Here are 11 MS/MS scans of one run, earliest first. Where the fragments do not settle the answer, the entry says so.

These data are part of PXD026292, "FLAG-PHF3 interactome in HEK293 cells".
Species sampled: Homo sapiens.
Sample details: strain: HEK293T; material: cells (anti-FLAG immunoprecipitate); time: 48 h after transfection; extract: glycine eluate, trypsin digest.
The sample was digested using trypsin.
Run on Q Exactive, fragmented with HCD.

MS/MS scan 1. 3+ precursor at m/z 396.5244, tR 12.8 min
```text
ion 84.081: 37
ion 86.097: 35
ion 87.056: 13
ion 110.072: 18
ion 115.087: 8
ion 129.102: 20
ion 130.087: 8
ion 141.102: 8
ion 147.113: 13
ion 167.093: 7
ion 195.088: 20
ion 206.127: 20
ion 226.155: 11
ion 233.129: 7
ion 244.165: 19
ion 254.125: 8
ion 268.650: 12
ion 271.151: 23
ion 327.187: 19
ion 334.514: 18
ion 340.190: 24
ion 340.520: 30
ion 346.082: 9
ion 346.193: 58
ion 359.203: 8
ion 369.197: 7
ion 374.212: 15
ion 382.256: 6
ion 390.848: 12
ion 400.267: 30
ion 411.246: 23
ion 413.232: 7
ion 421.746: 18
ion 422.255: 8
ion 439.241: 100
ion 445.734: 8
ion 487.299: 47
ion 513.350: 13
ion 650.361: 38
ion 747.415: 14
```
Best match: C(triox)GHTNNLRPK
Estimated confidence: 0.85
Runners-up: none of these (prob. 0.15)
Modifications: trioxidation on C1 | Formula: C46H78N18O17S | Matched intensity: 43% | From protein: Ubiquitin-ribosomal protein eL40 fusion protein (UBA52, P62987) | Residues: 115-124
Peaks accounted for:
```text
ion 84.081: 37 imm. K-17
ion 86.097: 35 imm. L/I
ion 87.056: 13 imm. N
ion 110.072: 18 imm. H
ion 115.087: 8 unknown
ion 129.102: 20 y1-18
ion 130.087: 8 y1-17
ion 141.102: 8 unknown
ion 147.113: 13 y1
ion 167.093: 7 unknown
ion 195.088: 20 unknown
ion 206.127: 20 unknown
ion 226.155: 11 y2-18
ion 233.129: 7 unknown
ion 244.165: 19 y2
ion 254.125: 8 unknown
ion 268.650: 12 unknown
ion 271.151: 23 unknown
ion 327.187: 19 y8^3+
ion 334.514: 18 unknown
ion 340.190: 24 unknown
ion 340.520: 30 unknown
ion 346.082: 9 b3
ion 346.193: 58 y9^3+
ion 359.203: 8 unknown
ion 369.197: 7 unknown
ion 374.212: 15 unknown
ion 382.256: 6 y3-18
ion 390.848: 12 parent-17^3+
ion 400.267: 30 y3
ion 411.246: 23 unknown
ion 413.232: 7 y7-17^2+
ion 421.746: 18 y7^2+
ion 422.255: 8 unknown
ion 439.241: 100 unknown
ion 445.734: 8 unknown
ion 487.299: 47 unknown
ion 513.350: 13 y4
ion 650.361: 38 unknown
ion 747.415: 14 unknown
```

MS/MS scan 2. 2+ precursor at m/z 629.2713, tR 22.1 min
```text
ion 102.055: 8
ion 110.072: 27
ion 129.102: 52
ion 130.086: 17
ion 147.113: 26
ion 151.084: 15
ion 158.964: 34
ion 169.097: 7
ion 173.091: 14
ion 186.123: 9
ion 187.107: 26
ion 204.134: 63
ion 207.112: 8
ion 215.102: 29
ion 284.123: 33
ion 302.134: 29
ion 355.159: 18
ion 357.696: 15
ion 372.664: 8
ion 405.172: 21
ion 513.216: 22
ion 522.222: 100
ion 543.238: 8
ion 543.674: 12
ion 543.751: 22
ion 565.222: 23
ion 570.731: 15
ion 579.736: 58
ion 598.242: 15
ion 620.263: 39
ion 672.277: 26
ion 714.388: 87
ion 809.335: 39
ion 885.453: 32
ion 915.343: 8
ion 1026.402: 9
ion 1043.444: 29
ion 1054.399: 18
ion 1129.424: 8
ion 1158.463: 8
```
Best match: VDSFHESTEGK with a sodium ion in place of a proton (+21.982 Da); the site is not settled
Estimated confidence: 0.90
Runners-up: -
From protein: U4/U6 small nuclear ribonucleoprotein Prp31 (PRPF31, Q8WWY3) | Residues: 305-315
Peaks accounted for:
```text
ion 102.055: 8 imm. E
ion 110.072: 27 imm. H
ion 129.102: 52 y1-18
ion 130.086: 17 y1-17
ion 147.113: 26 y1
ion 151.084: 15 unknown
ion 158.964: 34 unknown
ion 169.097: 7 unknown
ion 173.091: 14 unknown
ion 186.123: 9 y2-18
ion 187.107: 26 a2
ion 204.134: 63 y2
ion 207.112: 8 unknown
ion 215.102: 29 b2
ion 284.123: 33 b3-18
ion 302.134: 29 b3
ion 355.159: 18 y3
ion 357.696: 15 unknown
ion 372.664: 8 unknown
ion 405.172: 21 y7^2+
ion 513.216: 22 y9-18^2+
ion 522.222: 100 y9^2+
ion 543.238: 8 y5
ion 543.674: 12 unknown
ion 543.751: 22 unknown
ion 565.222: 23 unknown
ion 570.731: 15 y10-18^2+
ion 579.736: 58 y10^2+
ion 598.242: 15 unknown
ion 620.263: 39 parent-18^2+
ion 672.277: 26 y6
ion 714.388: 87 unknown
ion 809.335: 39 y7
ion 885.453: 32 unknown
ion 915.343: 8 unknown
ion 1026.402: 9 y9-17
ion 1043.444: 29 y9
ion 1054.399: 18 b9
ion 1129.424: 8 unknown
ion 1158.463: 8 y10
```

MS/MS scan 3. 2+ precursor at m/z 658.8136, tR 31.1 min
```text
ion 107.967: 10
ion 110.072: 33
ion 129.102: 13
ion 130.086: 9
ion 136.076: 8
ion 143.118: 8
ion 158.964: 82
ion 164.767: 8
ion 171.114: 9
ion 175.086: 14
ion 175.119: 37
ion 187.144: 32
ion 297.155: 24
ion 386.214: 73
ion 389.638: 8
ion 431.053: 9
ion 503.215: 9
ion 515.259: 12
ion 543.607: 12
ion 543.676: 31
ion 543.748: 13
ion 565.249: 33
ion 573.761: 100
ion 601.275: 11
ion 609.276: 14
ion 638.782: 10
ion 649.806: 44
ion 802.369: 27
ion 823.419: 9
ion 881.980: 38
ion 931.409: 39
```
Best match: VAPAQPSEEGPGR with a sodium ion in place of a proton (+21.982 Da) (unlocalised)
Estimated confidence: 0.35
Runners-up: none of these (prob. 0.65)
Peaks accounted for:
```text
ion 107.967: 10 unknown
ion 110.072: 33 unknown
ion 129.102: 13 unknown
ion 130.086: 9 unknown
ion 136.076: 8 unknown
ion 143.118: 8 a2
ion 158.964: 82 unknown
ion 164.767: 8 unknown
ion 171.114: 9 b2
ion 175.086: 14 unknown
ion 175.119: 37 y1
ion 187.144: 32 unknown
ion 297.155: 24 int PAQ
ion 386.214: 73 y4
ion 389.638: 8 unknown
ion 431.053: 9 unknown
ion 503.215: 9 unknown
ion 515.259: 12 y5
ion 543.607: 12 unknown
ion 543.676: 31 unknown
ion 543.748: 13 unknown
ion 565.249: 33 y11-17^2+
ion 573.761: 100 y11^2+
ion 601.275: 11 unknown
ion 609.276: 14 y12^2+
ion 638.782: 10 unknown
ion 649.806: 44 parent-18^2+
ion 802.369: 27 b8
ion 823.419: 9 unknown
ion 881.980: 38 unknown
ion 931.409: 39 b9
```

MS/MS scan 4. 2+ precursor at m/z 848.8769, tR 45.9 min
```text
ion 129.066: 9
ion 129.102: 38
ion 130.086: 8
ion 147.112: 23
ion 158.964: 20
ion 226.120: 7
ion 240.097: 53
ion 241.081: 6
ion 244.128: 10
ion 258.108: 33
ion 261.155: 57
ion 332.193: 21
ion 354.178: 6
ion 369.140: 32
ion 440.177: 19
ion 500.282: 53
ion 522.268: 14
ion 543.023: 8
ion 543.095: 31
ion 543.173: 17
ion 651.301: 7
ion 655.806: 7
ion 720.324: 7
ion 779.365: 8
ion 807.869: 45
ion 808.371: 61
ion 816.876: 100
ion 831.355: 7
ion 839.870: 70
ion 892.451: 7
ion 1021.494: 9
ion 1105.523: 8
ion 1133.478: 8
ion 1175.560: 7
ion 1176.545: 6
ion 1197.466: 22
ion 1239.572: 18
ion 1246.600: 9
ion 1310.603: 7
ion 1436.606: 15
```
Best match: EQEAAM(ox)EIQEPAANK plus a sodium ion in place of a proton (+21.982 Da), site not determined
Estimated confidence: 0.90
Runners-up: -
From protein: PHD finger protein 3 (PHF3, Q92576) | Residues: 1069-1083
Peaks accounted for:
```text
ion 129.066: 9 unknown
ion 129.102: 38 y1-18
ion 130.086: 8 y1-17
ion 147.112: 23 y1
ion 158.964: 20 unknown
ion 226.120: 7 unknown
ion 240.097: 53 b2-18
ion 241.081: 6 b2-17
ion 244.128: 10 y2-17
ion 258.108: 33 b2
ion 261.155: 57 y2
ion 332.193: 21 y3
ion 354.178: 6 int PAAN
ion 369.140: 32 b3-18
ion 440.177: 19 b4-18
ion 500.282: 53 y5
ion 522.268: 14 unknown
ion 543.023: 8 unknown
ion 543.095: 31 unknown
ion 543.173: 17 unknown
ion 651.301: 7 y6
ion 655.806: 7 y12^2+
ion 720.324: 7 y13^2+
ion 779.365: 8 y7
ion 807.869: 45 unknown
ion 808.371: 61 unknown
ion 816.876: 100 parent-64^2+
ion 831.355: 7 unknown
ion 839.870: 70 parent-18^2+
ion 892.451: 7 y8
ion 1021.494: 9 y9
ion 1105.523: 8 unknown
ion 1133.478: 8 b10-64
ion 1175.560: 7 y11-64
ion 1176.545: 6 unknown
ion 1197.466: 22 b10
ion 1239.572: 18 y11
ion 1246.600: 9 y12-64
ion 1310.603: 7 y12
ion 1436.606: 15 b13
```

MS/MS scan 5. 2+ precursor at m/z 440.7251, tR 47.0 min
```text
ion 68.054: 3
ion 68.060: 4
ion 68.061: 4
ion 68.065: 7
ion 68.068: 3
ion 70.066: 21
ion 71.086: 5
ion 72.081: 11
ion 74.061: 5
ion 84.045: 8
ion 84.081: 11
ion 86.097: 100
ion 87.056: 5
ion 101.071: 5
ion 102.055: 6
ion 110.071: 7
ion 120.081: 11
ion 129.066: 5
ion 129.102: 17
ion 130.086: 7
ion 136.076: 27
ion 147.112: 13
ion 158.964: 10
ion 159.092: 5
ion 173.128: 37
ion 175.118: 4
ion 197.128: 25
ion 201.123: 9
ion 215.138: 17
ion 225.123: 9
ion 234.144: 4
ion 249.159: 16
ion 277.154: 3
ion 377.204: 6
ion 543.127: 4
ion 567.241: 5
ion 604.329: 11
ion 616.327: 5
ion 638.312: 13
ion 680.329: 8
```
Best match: LSVMESSK
Estimated confidence: 0.35
Runners-up: none of these (prob. 0.65)
Peaks accounted for:
```text
ion 68.054: 3 unknown
ion 68.060: 4 unknown
ion 68.061: 4 unknown
ion 68.065: 7 unknown
ion 68.068: 3 unknown
ion 70.066: 21 unknown
ion 71.086: 5 unknown
ion 72.081: 11 imm. V
ion 74.061: 5 unknown
ion 84.045: 8 imm. E-18
ion 84.081: 11 imm. K-17
ion 86.097: 100 imm. L/I
ion 87.056: 5 unknown
ion 101.071: 5 unknown
ion 102.055: 6 imm. E
ion 110.071: 7 unknown
ion 120.081: 11 unknown
ion 129.066: 5 unknown
ion 129.102: 17 y1-18
ion 130.086: 7 y1-17
ion 136.076: 27 unknown
ion 147.112: 13 y1
ion 158.964: 10 unknown
ion 159.092: 5 unknown
ion 173.128: 37 a2
ion 175.118: 4 unknown
ion 197.128: 25 unknown
ion 201.123: 9 b2
ion 215.138: 17 unknown
ion 225.123: 9 unknown
ion 234.144: 4 y2
ion 249.159: 16 unknown
ion 277.154: 3 unknown
ion 377.204: 6 unknown
ion 543.127: 4 unknown
ion 567.241: 5 unknown
ion 604.329: 11 unknown
ion 616.327: 5 unknown
ion 638.312: 13 unknown
ion 680.329: 8 y6
```

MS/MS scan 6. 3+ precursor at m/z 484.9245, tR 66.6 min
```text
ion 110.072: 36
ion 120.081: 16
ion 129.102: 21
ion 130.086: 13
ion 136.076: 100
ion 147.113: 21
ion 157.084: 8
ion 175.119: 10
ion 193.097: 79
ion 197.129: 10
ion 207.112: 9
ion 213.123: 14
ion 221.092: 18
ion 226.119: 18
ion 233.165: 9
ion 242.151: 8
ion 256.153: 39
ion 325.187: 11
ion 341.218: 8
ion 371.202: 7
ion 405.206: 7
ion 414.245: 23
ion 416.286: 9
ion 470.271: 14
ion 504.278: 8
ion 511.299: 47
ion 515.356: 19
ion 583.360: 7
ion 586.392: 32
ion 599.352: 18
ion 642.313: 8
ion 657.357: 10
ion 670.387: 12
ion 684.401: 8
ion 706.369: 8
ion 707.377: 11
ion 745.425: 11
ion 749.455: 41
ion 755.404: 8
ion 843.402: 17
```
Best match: MLSTEGREGFVVK
Estimated confidence: 0.15
Runners-up: HKH(ox)PKTGVFEEK (prob. 0.10); H(ox)KHPKTGVFEEK (prob. 0.05); none of these (prob. 0.70)
Peaks accounted for (first sequence):
```text
ion 110.072: 36 unknown
ion 120.081: 16 imm. F
ion 129.102: 21 y1-18
ion 130.086: 13 y1-17
ion 136.076: 100 unknown
ion 147.113: 21 y1
ion 157.084: 8 unknown
ion 175.119: 10 unknown
ion 193.097: 79 unknown
ion 197.129: 10 unknown
ion 207.112: 9 unknown
ion 213.123: 14 unknown
ion 221.092: 18 unknown
ion 226.119: 18 unknown
ion 233.165: 9 unknown
ion 242.151: 8 unknown
ion 256.153: 39 unknown
ion 325.187: 11 unknown
ion 341.218: 8 unknown
ion 371.202: 7 unknown
ion 405.206: 7 unknown
ion 414.245: 23 unknown
ion 416.286: 9 unknown
ion 470.271: 14 unknown
ion 504.278: 8 unknown
ion 511.299: 47 unknown
ion 515.356: 19 unknown
ion 583.360: 7 unknown
ion 586.392: 32 unknown
ion 599.352: 18 unknown
ion 642.313: 8 unknown
ion 657.357: 10 unknown
ion 670.387: 12 unknown
ion 684.401: 8 unknown
ion 706.369: 8 unknown
ion 707.377: 11 unknown
ion 745.425: 11 unknown
ion 749.455: 41 unknown
ion 755.404: 8 unknown
ion 843.402: 17 unknown
```

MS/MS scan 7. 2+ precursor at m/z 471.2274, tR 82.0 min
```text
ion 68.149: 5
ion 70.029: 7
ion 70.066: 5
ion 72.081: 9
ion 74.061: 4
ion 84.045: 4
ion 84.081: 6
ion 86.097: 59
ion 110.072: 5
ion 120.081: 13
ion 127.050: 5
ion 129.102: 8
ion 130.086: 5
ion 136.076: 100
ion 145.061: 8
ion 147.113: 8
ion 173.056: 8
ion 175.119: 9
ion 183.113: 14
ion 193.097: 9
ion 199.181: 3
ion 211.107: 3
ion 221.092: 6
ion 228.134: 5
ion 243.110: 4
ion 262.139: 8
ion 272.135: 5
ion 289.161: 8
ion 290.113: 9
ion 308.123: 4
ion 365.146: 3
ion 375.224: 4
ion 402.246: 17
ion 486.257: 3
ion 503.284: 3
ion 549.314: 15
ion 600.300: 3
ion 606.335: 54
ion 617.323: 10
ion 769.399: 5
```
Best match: N(deam)GYGFINR
Estimated confidence: 0.98
Runners-up: -
Modifications: deamidation on N1 | Formula: C42H60N12O13 | Matched intensity: 70%
Peaks accounted for:
```text
ion 68.149: 5 unknown
ion 70.029: 7 unknown
ion 70.066: 5 unknown
ion 72.081: 9 unknown
ion 74.061: 4 unknown
ion 84.045: 4 unknown
ion 84.081: 6 unknown
ion 86.097: 59 imm. L/I
ion 110.072: 5 unknown
ion 120.081: 13 imm. F
ion 127.050: 5 unknown
ion 129.102: 8 unknown
ion 130.086: 5 unknown
ion 136.076: 100 imm. Y
ion 145.061: 8 a2
ion 147.113: 8 unknown
ion 173.056: 8 b2
ion 175.119: 9 y1
ion 183.113: 14 unknown
ion 193.097: 9 int GY-28
ion 199.181: 3 unknown
ion 211.107: 3 unknown
ion 221.092: 6 int GY
ion 228.134: 5 int IN
ion 243.110: 4 unknown
ion 262.139: 8 unknown
ion 272.135: 5 y2-17
ion 289.161: 8 y2
ion 290.113: 9 unknown
ion 308.123: 4 a3
ion 365.146: 3 unknown
ion 375.224: 4 unknown
ion 402.246: 17 y3
ion 486.257: 3 unknown
ion 503.284: 3 unknown
ion 549.314: 15 y4
ion 600.300: 3 unknown
ion 606.335: 54 y5
ion 617.323: 10 unknown
ion 769.399: 5 y6
```

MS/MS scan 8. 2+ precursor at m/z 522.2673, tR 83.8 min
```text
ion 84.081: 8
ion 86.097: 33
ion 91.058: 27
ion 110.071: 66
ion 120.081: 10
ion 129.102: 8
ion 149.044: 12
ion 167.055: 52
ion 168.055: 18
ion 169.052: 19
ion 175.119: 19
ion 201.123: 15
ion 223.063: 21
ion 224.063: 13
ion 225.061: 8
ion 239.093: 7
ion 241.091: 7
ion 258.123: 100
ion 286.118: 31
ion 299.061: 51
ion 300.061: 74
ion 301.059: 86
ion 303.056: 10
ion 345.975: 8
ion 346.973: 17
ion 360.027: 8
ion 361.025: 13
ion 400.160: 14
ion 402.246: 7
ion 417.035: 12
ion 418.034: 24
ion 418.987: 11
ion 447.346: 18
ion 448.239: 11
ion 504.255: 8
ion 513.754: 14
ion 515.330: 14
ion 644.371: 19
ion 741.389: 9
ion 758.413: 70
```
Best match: not identified

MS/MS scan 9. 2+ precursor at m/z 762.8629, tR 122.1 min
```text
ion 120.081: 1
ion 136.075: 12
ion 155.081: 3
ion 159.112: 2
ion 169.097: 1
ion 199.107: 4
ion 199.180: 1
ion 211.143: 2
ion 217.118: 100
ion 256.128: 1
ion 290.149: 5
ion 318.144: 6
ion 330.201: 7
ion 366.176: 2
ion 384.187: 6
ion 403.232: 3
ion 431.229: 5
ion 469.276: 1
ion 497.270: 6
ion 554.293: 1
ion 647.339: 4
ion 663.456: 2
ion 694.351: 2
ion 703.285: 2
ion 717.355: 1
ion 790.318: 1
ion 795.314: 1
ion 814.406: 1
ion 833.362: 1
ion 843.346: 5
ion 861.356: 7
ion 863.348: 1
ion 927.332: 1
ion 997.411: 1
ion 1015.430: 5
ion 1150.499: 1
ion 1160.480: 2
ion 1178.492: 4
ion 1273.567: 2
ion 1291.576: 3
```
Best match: LLQEIVDQC(mmts)M(ox)NR isolated at M+1
Estimated confidence: 0.30
Runners-up: none of these (prob. 0.70)
Peaks accounted for:
```text
ion 120.081: 1 unknown
ion 136.075: 12 unknown
ion 155.081: 3 unknown
ion 159.112: 2 unknown
ion 169.097: 1 unknown
ion 199.107: 4 unknown
ion 199.180: 1 a2
ion 211.143: 2 unknown
ion 217.118: 100 unknown
ion 256.128: 1 unknown
ion 290.149: 5 unknown
ion 318.144: 6 unknown
ion 330.201: 7 unknown
ion 366.176: 2 unknown
ion 384.187: 6 unknown
ion 403.232: 3 unknown
ion 431.229: 5 unknown
ion 469.276: 1 unknown
ion 497.270: 6 unknown
ion 554.293: 1 unknown
ion 647.339: 4 unknown
ion 663.456: 2 unknown
ion 694.351: 2 unknown
ion 703.285: 2 unknown
ion 717.355: 1 unknown
ion 790.318: 1 unknown
ion 795.314: 1 unknown
ion 814.406: 1 unknown
ion 833.362: 1 unknown
ion 843.346: 5 unknown
ion 861.356: 7 unknown
ion 863.348: 1 y7-64
ion 927.332: 1 y7
ion 997.411: 1 unknown
ion 1015.430: 5 unknown
ion 1150.499: 1 unknown
ion 1160.480: 2 unknown
ion 1178.492: 4 unknown
ion 1273.567: 2 unknown
ion 1291.576: 3 unknown
```

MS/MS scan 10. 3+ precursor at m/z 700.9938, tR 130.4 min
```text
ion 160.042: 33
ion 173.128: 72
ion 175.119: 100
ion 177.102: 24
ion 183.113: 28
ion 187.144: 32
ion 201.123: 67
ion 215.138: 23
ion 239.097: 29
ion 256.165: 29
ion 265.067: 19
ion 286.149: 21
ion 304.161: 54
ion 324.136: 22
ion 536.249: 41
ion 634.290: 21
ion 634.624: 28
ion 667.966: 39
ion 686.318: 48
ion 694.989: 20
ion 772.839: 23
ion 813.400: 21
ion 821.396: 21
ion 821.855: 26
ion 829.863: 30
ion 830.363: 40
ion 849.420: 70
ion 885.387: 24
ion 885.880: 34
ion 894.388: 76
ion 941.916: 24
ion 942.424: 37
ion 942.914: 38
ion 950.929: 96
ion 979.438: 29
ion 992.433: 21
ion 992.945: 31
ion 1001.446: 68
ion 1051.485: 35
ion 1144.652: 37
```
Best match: VTLENFYSNLIAQHEER plus a calcium ion in place of two protons (+37.947 Da), site not determined
Estimated confidence: 0.40
Runners-up: none of these (prob. 0.60)
Peaks accounted for:
```text
ion 160.042: 33 unknown
ion 173.128: 72 a2
ion 175.119: 100 y1
ion 177.102: 24 unknown
ion 183.113: 28 b2-18
ion 187.144: 32 int TL-28
ion 201.123: 67 b2
ion 215.138: 23 int TL
ion 239.097: 29 unknown
ion 256.165: 29 unknown
ion 265.067: 19 unknown
ion 286.149: 21 y2-18
ion 304.161: 54 y2
ion 324.136: 22 unknown
ion 536.249: 41 unknown
ion 634.290: 21 y15^3+
ion 634.624: 28 y15^3+ iso1
ion 667.966: 39 y16^3+
ion 686.318: 48 unknown
ion 694.989: 20 parent-18^3+
ion 772.839: 23 y12^2+
ion 813.400: 21 unknown
ion 821.396: 21 unknown
ion 821.855: 26 unknown
ion 829.863: 30 y13^2+
ion 830.363: 40 y13^2+ iso1
ion 849.420: 70 b7-18
ion 885.387: 24 y14-18^2+
ion 885.880: 34 y14-17^2+
ion 894.388: 76 y14^2+
ion 941.916: 24 y15-18^2+
ion 942.424: 37 y15-17^2+
ion 942.914: 38 unknown
ion 950.929: 96 y15^2+
ion 979.438: 29 unknown
ion 992.433: 21 unknown
ion 992.945: 31 y16-17^2+
ion 1001.446: 68 y16^2+
ion 1051.485: 35 unknown
ion 1144.652: 37 unknown
```

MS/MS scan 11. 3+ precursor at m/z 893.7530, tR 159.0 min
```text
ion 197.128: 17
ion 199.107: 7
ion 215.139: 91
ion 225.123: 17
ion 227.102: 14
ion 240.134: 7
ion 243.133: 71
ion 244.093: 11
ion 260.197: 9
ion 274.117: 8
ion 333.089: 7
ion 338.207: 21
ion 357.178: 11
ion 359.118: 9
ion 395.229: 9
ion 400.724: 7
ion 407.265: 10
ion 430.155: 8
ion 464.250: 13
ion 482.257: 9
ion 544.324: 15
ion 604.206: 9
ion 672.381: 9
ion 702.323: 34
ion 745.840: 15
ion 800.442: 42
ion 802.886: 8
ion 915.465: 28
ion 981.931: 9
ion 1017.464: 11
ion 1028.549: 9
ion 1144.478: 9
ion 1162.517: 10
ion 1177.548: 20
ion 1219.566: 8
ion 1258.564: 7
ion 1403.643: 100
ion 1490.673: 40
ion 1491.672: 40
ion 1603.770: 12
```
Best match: ELLGSFADNELSPEC(mmts)LDGAQHFLK
Estimated confidence: 0.99
Runners-up: -
Modifications: methylthio (MMTS) blocking on C15 | Formula: C117H179N29O39S2 | Matched intensity: 88% | From protein: Protein arginine N-methyltransferase 5 (PRMT5, O14744) | Residues: 435-458
Peaks accounted for:
```text
ion 197.128: 17 unknown
ion 199.107: 7 int PE-28
ion 215.139: 91 a2
ion 225.123: 17 b2-18
ion 227.102: 14 int PE
ion 240.134: 7 unknown
ion 243.133: 71 b2
ion 244.093: 11 int NE
ion 260.197: 9 y2
ion 274.117: 8 unknown
ion 333.089: 7 unknown
ion 338.207: 21 b3-18
ion 357.178: 11 int NEL
ion 359.118: 9 int DNE
ion 395.229: 9 b4-18
ion 400.724: 7 y7^2+
ion 407.265: 10 y3
ion 430.155: 8 int ADNE
ion 464.250: 13 unknown
ion 482.257: 9 b5-18
ion 544.324: 15 y4
ion 604.206: 9 int PEC(mmts)LD
ion 672.381: 9 y5
ion 702.323: 34 y12^2+
ion 745.840: 15 y13^2+
ion 800.442: 42 y7
ion 802.886: 8 unknown
ion 915.465: 28 y8
ion 981.931: 9 unknown
ion 1017.464: 11 unknown
ion 1028.549: 9 y9
ion 1144.478: 9 unknown
ion 1162.517: 10 y21^2+
ion 1177.548: 20 y10
ion 1219.566: 8 unknown
ion 1258.564: 7 b23-17^2+
ion 1403.643: 100 y12
ion 1490.673: 40 y13
ion 1491.672: 40 y13 iso1
ion 1603.770: 12 y14
```